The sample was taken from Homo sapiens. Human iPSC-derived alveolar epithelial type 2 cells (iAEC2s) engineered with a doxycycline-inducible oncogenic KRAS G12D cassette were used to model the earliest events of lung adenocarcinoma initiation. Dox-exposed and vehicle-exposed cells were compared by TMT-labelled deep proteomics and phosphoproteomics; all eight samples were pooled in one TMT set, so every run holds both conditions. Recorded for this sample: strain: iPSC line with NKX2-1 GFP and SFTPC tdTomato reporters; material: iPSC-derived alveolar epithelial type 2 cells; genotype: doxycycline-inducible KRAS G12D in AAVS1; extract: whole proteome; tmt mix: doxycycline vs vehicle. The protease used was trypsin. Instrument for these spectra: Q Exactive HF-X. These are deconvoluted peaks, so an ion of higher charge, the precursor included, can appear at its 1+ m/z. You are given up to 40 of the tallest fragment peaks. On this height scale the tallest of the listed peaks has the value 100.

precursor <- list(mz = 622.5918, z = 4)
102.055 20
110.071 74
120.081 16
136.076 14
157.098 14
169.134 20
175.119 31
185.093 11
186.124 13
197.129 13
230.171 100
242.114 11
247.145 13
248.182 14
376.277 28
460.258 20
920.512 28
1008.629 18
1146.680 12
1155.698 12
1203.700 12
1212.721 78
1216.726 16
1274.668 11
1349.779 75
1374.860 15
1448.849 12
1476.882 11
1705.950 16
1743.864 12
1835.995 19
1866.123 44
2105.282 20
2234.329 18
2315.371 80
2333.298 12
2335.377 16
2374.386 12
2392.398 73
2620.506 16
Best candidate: VPSGVNVEGAEVHGFSMGK(tmt)K(tmt)
Match confidence: probable
Chemical formula: C104[13C]8H181N27[15N]2O32S
Calculated monoisotopic mass: 2486.3357 Da
From protein: Prolyl 3-hydroxylase 2 (P3H2, Q8IVL5)
Observed mass: 2486.338 Da
Peak labels: 376.277 is y(1), 1008.629 is y(5), 1155.698 is y(6), 1212.721 is y(7), 1349.779 is y(8), 1448.849 is y(9), 1705.950 is y(12), 197.129 is b(2), 169.134 is a(2), 242.114 is internal PSG, 102.055 is imm(E), 110.071 is imm(H), 120.081 is imm(F), 230.171 is whole tag